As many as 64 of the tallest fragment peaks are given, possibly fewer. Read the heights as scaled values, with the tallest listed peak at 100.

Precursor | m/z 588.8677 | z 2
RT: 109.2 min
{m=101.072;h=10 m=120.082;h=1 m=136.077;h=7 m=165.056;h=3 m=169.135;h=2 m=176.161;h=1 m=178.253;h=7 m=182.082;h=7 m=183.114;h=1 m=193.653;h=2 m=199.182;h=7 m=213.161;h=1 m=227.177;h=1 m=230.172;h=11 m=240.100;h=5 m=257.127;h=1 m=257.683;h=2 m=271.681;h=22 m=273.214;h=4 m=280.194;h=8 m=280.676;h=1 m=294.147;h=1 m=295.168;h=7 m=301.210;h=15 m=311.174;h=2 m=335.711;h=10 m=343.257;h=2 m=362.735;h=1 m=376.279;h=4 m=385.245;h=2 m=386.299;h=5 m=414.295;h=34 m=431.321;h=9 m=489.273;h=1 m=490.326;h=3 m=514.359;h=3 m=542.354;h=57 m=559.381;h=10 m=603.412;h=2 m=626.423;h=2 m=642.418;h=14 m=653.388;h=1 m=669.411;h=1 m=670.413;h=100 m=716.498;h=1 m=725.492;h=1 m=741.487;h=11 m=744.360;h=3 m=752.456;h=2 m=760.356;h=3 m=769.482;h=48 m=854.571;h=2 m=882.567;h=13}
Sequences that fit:
#1 (+229.16)-AIQQVLLY: 99%
PTMs: a TMT 6/10/11-plex tag on the N-terminus; Molecular formula: C53[13C]4H94N11[15N]O14; Calculated monoisotopic mass: 1175.7117 Da; Intensity explained: 76%; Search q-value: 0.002; Source protein: Dihydropteroate synthase DHPS (Dhaf_0722, B8FW00); Protein positions: 81-88; Organism: Desulfitobacterium hafniense; Precursor neutral mass: 1175.721 Da; Termini: one end was not made by the enzyme
Fragment assignments:
101.072  immonium Q
136.077  immonium Y
182.082  y(1)
199.182  int(LL-CO)
213.161  int(VL)
227.177  int(LL)
230.172  whole tag
257.127  int(QQ)
273.214  a(1)
295.168  y(2)
301.210  b(1)
386.299  a(2)
414.295  b(2)
514.359  a(3)
542.354  b(3)
642.418  a(4)
653.388  b(4)-NH3
670.413  b(4)
741.487  a(5)
752.456  b(5)-NH3
769.482  b(5)
854.571  a(6)
882.567  b(6)

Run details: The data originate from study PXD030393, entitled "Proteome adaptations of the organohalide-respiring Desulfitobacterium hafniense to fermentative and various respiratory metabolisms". The sample is from Desulfitobacterium hafniense DCB-2. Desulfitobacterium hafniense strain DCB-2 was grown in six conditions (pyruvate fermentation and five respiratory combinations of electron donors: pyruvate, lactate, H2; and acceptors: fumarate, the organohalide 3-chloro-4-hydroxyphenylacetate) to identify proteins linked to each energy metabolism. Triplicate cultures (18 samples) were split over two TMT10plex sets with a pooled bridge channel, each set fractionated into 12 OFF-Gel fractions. The sample: strain: DCB-2; material: cells; extract: OFF-Gel peptide fraction; fraction: 02. Protease for the digest: trypsin. Setup: Orbitrap Fusion Lumos, HCD.